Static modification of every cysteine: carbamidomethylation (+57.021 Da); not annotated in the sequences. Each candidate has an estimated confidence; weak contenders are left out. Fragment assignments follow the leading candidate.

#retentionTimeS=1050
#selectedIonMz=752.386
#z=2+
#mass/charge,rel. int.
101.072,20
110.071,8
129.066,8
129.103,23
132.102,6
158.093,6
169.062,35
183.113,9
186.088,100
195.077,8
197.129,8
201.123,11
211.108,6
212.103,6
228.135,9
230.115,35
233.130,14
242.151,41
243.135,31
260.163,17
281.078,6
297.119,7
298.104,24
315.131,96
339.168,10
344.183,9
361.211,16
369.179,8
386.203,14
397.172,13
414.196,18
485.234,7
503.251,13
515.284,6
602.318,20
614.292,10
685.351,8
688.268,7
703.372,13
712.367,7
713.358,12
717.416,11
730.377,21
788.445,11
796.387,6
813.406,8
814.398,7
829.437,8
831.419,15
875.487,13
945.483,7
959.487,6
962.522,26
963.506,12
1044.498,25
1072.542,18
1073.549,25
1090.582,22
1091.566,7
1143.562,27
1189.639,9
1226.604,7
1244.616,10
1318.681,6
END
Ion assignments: 101.07 = imm(Q), 132.10 = y1, 158.09 = a2, 169.06 = b2-NH3, 183.11 = internal VT-H2O, 186.09 = b2, 201.12 = internal VT, 212.10 = internal TQ-H2O, 228.14 = internal VQ, 230.12 = internal TQ, 242.15 = y2-H2O, 243.14 = y2-NH3, 260.16 = y2, 297.12 = b3-H2O, 298.10 = b3-NH3, 315.13 = b3, 344.18 = y3-NH3, 361.21 = y3, 386.20 = a4, 397.17 = b4-NH3, 414.20 = b4, 485.23 = internal QEVQ, 614.29 = b12-NH3^2, 717.42 = y6, 788.45 = y7, 875.49 = y8, 945.48 = y9-NH3, 962.52 = y9, 1044.50 = b10, 1073.55 = y10-NH3, 1090.58 = y10, 1143.56 = b11, 1189.64 = y11, 1226.60 = b12-H2O, 1244.62 = b12, 1318.68 = y12
Match: GQEVQSSAKEVTQL, 99%
Mods: none | Chemical formula: C62H106N18O25 | Monoisotopic mass: 1502.7577 Da | Share of listed intensity explained: 72% | Cleavages seen: 11 of 13 | Protein: Keratin, type I cytoskeletal 9 (KRT9, P35527) | Organism: Homo sapiens | Measured neutral mass: 1502.757 Da

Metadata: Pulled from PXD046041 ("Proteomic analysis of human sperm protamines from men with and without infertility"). The sample was obtained from Homo sapiens. Conditions of this sample: material: sperm; extract: acid-extracted protamines, gel bands of protamine 1 and 2. Proteins were digested with chymotrypsin. Instrument for these spectra: Orbitrap Fusion Lumos.